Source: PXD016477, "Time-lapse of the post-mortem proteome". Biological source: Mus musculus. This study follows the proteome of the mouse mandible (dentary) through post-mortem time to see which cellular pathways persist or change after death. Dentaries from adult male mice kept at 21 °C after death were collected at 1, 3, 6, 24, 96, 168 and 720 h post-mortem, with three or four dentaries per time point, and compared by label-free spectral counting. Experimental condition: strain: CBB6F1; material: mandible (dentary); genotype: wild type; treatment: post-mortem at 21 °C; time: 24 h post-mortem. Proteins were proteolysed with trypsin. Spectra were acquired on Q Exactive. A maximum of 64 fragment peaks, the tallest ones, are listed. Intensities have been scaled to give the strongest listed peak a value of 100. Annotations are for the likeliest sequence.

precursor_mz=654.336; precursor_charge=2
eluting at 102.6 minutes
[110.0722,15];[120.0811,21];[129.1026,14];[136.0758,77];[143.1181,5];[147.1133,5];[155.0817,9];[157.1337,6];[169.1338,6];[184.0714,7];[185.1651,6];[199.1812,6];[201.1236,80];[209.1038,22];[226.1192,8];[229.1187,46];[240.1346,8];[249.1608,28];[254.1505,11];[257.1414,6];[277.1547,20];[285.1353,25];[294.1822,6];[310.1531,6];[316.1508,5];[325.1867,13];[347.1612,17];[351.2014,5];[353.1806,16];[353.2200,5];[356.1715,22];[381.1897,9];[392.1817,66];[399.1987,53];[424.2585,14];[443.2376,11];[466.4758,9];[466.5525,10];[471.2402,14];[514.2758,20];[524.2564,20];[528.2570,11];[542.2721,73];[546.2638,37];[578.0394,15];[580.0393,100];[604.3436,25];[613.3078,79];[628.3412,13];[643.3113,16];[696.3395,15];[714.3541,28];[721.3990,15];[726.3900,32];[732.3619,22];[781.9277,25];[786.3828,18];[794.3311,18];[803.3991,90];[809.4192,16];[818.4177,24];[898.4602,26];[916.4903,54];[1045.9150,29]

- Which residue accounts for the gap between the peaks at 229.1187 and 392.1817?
  The spacing of 163.0630 matches tyrosine (Y), whose residue mass is 163.0633.

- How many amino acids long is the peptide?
  The peptide is 12 residues long.

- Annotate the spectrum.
  y4 = 399.1987, y5 = 546.2638, y7 = 732.3619, y8 = 803.3991, y9 = 916.4903, b2 = 229.1187, b3 = 392.1817, y4-H2O = 381.1897, y5-H2O = 528.2570, y7-H2O = 714.3541, a2 = 201.1236, int. HA = 209.1038, int. LY-CO = 249.1608, int. FH-CO = 257.1414, int. LY = 277.1547, int. FH = 285.1353, int. HAT = 310.1531, int. FHA = 356.1715, immonium H = 110.0722, immonium F = 120.0811, immonium Y = 136.0758

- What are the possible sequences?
  DLYLASVFHATA
Chance of being right: 0.99

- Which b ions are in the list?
  b2 and b3.

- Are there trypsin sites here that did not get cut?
  Zero.

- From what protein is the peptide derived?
  Serpin H1 (Serpinh1, P19324), residues 344 to 355.